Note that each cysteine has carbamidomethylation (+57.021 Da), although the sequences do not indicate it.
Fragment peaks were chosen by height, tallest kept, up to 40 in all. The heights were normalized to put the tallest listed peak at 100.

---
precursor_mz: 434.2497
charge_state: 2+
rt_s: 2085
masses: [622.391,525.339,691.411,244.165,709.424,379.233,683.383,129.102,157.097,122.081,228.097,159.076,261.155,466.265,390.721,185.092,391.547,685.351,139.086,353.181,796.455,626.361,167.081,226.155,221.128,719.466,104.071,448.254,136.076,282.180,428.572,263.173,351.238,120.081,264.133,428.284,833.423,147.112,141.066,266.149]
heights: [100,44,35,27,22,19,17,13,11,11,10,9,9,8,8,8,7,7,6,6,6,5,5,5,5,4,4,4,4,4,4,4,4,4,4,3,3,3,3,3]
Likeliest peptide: ASSPPAIPK - near certain, 99%
PTMs: none
Monoisotopic mass: 866.4862 Da
Share of listed intensity explained: 74%
Cleavages seen: 7 of 8
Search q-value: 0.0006
Protein's organism: Homo sapiens
Measured neutral mass: 866.485 Da
Order taken from the database: A6-I7
Peak annotations:
  129.102 y1-H2O
  141.066 b2-H2O
  147.112 y1
  157.097 int(SP-CO)
  159.076 b2
  167.081 int(SP-H2O)
  185.092 int(SP)
  226.155 y2-H2O
  228.097 b3-H2O
  244.165 y2
  263.173 y5++
  266.149 int(PPA)
  282.180 int(PAI)
  353.181 int(SPPA)
  379.233 int(PPAI)
  428.284 y4
  525.339 y5
  622.391 y6
  691.411 y7-H2O
  709.424 y7
  796.455 y8

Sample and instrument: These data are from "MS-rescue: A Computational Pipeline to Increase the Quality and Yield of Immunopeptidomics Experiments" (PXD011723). The biological material was derived from Homo sapiens. The peptides under study were measured in the absence of a protease digestion step. Analysis was carried out on Orbitrap Fusion Lumos.